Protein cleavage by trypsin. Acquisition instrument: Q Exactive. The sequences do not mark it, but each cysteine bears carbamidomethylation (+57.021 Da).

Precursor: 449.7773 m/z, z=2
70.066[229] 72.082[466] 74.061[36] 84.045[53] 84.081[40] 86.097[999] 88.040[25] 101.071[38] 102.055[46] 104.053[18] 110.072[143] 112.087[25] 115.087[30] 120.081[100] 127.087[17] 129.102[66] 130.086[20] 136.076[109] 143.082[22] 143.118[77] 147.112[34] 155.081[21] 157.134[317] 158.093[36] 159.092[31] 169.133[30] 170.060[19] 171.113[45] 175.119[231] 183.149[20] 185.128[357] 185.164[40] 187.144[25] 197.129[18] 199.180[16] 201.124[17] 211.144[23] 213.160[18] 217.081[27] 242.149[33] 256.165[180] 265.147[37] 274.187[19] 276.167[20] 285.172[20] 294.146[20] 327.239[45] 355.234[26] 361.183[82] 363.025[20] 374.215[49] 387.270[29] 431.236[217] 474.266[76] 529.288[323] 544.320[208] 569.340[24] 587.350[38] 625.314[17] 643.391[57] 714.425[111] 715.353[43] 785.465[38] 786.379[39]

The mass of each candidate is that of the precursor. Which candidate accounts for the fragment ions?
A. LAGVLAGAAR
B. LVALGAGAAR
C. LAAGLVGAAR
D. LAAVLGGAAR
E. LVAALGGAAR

Chosen: D (LAAVLGGAAR).

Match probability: 0.99
Interpreted peaks:
y(1) 175.12
y(4) 374.22
y(5) 431.24
y(6) 544.32
y(7) 643.39
y(8) 714.43
y(9) 785.47
b(2) 185.13
b(3) 256.17
b(4) 355.23
y(1)-NH3 158.09
a(2) 157.13
a(4) 327.24
AA-CO internal 115.09
AA internal 143.08
AV-CO internal 143.12
AV internal 171.11
VL-CO internal 185.16
VL internal 213.16
AAV internal 242.15
imm V 72.08
imm L/I 86.10
imm R-NH3 112.09